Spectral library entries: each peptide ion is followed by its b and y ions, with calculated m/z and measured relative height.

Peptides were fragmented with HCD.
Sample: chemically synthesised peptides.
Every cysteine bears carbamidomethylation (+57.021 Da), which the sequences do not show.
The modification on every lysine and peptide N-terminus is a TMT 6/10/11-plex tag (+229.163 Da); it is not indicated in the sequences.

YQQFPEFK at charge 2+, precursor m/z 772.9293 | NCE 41
376.276   460 [y1]; 393.234   809 [b1]; 521.292   999 [b2]; 523.344   549 [y2]; 649.351   869 [b3];
652.387   150 [y3]; 749.440   809 [y4]; 796.419   240 [b4]; 893.472   20 [b5]; 896.508   170 [y5];
1022.514   60 [b6]; 1024.567   20 [y6]

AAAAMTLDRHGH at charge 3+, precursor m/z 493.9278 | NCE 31
156.077   639 [y1]; 213.098   240 [y2]; 253.633   210 [y4^2]; 301.207   40 [b1]; 311.146   30 [y5^2];
350.157   70 [y3]; 367.688   100 [y6^2]; 372.244   80 [b2]; 418.212   180 [y7^2]; 443.282   350 [b3];
483.732   80 [y8^2]; 506.258   100 [y4]; 514.319   999 [b4]; 519.251   30 [y9^2]; 565.813   300 [b9^2];
590.288   20 [y11^2]; 621.285   340 [y5]; 634.343   210 [b10^2]; 645.359   390 [b5]; 662.853   769 [b11^2];
734.369   330 [y6]; 746.407   180 [b6]; 835.417   320 [y7]; 966.457   40 [y8]; 974.518   90 [b8];
1037.495   20 [y9]

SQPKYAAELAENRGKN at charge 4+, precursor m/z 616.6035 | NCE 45
133.061   70 [y1]; 317.202   739 [b1]; 352.224   140 [y4^2]; 409.246   559 [y5^2]; 444.247   40 [y10^3];
445.261   999 [b2]; 450.289   519 [b4^2]; 490.319   100 [y2]; 509.286   50 [y7^2]; 531.821   370 [b5^2];
542.314   40 [b3]; 547.340   460 [y3]; 565.828   180 [y8^2]; 567.340   539 [b6^2]; 602.858   500 [b7^2];
630.349   30 [y9^2]; 665.867   70 [y10^2]; 667.379   939 [b8^2]; 673.718   90 [y14^3]; 701.386   100 [y11^2];
703.441   30 [y4]; 716.404   30 [y15^3]; 723.922   190 [b9^2]; 759.440   120 [b10^2]; 782.918   90 [y12^2];
817.484   50 [y5]; 823.961   40 [b11^2]; 1017.564   80 [y7]

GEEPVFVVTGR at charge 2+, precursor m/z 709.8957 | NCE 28
175.119   290 [y1]; 232.140   150 [y2]; 333.188   190 [y3]; 416.234   440 [b2]; 545.277   969 [b3];
741.398   350 [b5]; 874.515   999 [y8]; 888.466   460 [b6]; 987.535   480 [b7]; 1003.557   350 [y9];
1086.603   470 [b8]

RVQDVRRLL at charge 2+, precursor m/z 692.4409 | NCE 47
132.102   41 [y1]; 245.186   62 [y2]; 364.716   258 [b4^2]; 386.271   474 [b1]; 401.287   618 [y3];
485.340   93 [b2]; 492.301   155 [b6^2]; 570.352   93 [b7^2]; 613.398   216 [b3]; 656.457   834 [y5];
728.425   999 [b4]; 827.494   165 [b5]; 983.595   82 [b6]

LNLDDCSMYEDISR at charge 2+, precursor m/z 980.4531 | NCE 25
175.119   170 [y1]; 262.151   70 [y2]; 343.254   400 [b1]; 375.235   999 [y3]; 457.297   180 [b2];
490.262   260 [y4]; 570.381   170 [b3]; 685.408   729 [b4]; 782.368   80 [y6]; 800.435   839 [b5];
913.408   50 [y7]; 960.466   80 [b6]; 1000.440   70 [y8]; 1047.498   80 [b7]; 1160.471   490 [y9];
1178.538   110 [b8]; 1275.498   300 [y10]; 1341.602   40 [b9]; 1390.525   70 [y11]; 1470.644   80 [b10];
1585.671   160 [b11]; 1617.652   60 [y13]